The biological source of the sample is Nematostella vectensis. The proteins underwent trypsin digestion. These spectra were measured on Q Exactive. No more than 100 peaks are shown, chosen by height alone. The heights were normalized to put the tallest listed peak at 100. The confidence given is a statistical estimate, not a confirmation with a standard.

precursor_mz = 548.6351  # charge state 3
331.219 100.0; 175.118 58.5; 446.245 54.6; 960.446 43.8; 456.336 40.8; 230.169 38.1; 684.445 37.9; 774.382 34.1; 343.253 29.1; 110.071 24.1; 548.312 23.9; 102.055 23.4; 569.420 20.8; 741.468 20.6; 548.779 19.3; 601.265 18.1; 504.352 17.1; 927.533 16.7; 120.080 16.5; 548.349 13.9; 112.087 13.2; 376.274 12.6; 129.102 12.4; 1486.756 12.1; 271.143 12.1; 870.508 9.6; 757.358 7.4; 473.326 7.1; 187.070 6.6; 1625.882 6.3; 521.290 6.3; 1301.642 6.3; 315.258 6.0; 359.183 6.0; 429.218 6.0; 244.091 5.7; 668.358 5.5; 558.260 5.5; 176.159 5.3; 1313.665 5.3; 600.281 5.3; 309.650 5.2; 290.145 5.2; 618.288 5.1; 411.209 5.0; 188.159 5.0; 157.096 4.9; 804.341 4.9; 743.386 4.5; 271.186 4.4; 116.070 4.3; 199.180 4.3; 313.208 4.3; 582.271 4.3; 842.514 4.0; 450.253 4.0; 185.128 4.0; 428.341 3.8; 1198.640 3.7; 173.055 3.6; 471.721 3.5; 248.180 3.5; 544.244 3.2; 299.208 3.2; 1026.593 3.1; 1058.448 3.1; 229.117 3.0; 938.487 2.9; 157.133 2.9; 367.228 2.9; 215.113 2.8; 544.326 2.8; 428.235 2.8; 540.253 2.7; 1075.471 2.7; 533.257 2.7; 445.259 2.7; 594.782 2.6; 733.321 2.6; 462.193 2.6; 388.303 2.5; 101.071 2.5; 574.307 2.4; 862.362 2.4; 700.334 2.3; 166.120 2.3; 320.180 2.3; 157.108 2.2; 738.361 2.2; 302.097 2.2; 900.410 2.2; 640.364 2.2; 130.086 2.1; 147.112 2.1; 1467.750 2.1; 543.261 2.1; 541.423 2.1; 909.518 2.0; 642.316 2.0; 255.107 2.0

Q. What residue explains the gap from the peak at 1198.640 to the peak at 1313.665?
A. A residue mass of 115.027, that of aspartate (D), matches the observed gap of 115.025.

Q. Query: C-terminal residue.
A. Arginine (R)

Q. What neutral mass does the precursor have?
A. The calculation (m/z − 1.00728) × 3 returns 1642.883 Da.

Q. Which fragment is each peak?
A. {"175.118": "y1+ +R", "331.219": "y2+ +R", "446.245": "y3+ +D", "618.288": "y5+ +GD", "309.650": "y5++", "359.183": "y6++ +V", "774.382": "y7+ +G", "960.446": "y9+ +GE", "1075.471": "y10+ +D", "594.782": "y11++ +I", "1301.642": "y12+ +L", "343.253": "b1+ +(+229.16)-L", "456.336": "b2+ +L", "569.420": "b3+ +I", "684.445": "b4+ +D", "741.468": "b5+ +G", "870.508": "b6+ +E", "927.533": "b7+ +G", "1026.593": "b8+ +V", "1198.640": "b10+ +GD", "1313.665": "b11+ +D", "157.108": "y1-H2O+", "313.208": "y2-H2O+", "428.235": "y3-H2O+", "429.218": "y3-NH3+", "215.113": "y3-NH3++", "543.261": "y4-H2O+", "544.244": "y4-NH3+", "600.281": "y5-H2O+", "601.265": "y5-NH3+", "700.334": "y6-NH3+", "757.358": "y7-NH3+", "471.721": "y9-H2O++", "1058.448": "y10-NH3+", "642.316": "y12-H2O++", "909.518": "b7-H2O+", "315.258": "a1+", "428.341": "a2+", "541.423": "a3+", "842.514": "a6+", "129.102": "internal GV-CO", "157.096": "internal GV", "173.055": "internal DG", "187.070": "internal GE", "229.117": "internal ID", "244.091": "internal GEG", "302.097": "internal DGE", "102.055": "E immonium", "112.087": "R-NH3 immonium", "230.169": "tag ion"}

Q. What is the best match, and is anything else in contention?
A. (+229.16)-LLIDGEGVGDDRR (0.99)

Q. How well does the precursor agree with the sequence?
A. -0.4 ppm, based on a calculated m/z of 548.6353.

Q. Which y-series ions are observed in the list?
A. y1, y2, y3, y5, y6, y7, y9, y10, y11 and y12.